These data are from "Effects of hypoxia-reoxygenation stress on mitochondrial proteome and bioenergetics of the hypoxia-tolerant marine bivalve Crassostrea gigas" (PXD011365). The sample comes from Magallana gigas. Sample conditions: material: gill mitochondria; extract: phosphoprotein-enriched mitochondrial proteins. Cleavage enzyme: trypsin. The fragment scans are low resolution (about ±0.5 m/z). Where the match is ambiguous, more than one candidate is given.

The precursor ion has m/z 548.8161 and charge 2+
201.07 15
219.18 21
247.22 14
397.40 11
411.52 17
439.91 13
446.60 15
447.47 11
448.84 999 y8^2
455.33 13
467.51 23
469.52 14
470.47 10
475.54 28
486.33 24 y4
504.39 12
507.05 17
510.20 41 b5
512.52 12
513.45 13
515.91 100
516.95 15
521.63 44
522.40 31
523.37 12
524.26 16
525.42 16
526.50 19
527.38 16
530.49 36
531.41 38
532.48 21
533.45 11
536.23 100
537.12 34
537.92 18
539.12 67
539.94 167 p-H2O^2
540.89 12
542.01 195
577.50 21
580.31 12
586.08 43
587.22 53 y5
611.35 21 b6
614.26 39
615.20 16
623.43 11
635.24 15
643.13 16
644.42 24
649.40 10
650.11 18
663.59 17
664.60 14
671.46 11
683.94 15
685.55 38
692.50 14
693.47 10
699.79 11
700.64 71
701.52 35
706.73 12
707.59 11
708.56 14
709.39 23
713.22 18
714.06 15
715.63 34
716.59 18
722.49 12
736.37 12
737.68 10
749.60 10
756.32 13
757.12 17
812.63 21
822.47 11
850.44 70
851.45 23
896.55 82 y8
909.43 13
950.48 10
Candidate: AEPVLTPLEK
Conf.: 99%
Modifications: none
Cleavages seen: 3 of 9
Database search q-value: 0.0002
Observed mass: 1095.618 Da
Residues the ladder does not order: A1-E2, P3-L5, P7-K10